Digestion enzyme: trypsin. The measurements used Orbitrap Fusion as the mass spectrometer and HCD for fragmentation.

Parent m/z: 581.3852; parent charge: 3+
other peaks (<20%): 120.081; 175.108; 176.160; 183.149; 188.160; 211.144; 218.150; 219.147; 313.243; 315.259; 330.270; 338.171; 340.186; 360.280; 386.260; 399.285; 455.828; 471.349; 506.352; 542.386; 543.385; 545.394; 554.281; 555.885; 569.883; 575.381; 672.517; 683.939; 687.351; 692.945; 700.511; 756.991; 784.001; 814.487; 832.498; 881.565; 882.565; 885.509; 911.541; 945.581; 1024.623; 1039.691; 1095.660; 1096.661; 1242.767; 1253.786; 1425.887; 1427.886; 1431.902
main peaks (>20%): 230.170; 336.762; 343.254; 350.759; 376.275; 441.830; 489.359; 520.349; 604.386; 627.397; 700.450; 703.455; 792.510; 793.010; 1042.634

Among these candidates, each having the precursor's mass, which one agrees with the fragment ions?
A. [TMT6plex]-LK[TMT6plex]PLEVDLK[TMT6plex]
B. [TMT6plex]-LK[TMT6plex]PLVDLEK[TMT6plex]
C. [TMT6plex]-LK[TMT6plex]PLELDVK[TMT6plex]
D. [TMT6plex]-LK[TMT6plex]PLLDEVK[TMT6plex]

Answer: A

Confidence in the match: confident, 99%
Fragment annotation: 183.15 PL-CO internal | 211.14 PL internal | 230.17 intact tag | 315.26 a1 | 340.19 PLE internal | 343.25 b1 | 350.76 b2++ | 376.28 y1 | 399.29 b3++ | 455.83 b4++ | 471.35 y2-H2O | 489.36 y2 | 520.35 b5++ | 554.28 PLEVD internal | 569.88 b6++ | 575.38 prec-H2O+++ | 604.39 y3 | 627.40 b7++ | 672.52 a2 | 683.94 b8++ | 700.45 y8++ | 700.51 b2 | 703.46 y4 | 814.49 y5-H2O | 832.50 y5 | 945.58 y6 | 1024.62 y7-H2O | 1039.69 b5 | 1042.63 y7 | 1253.79 b7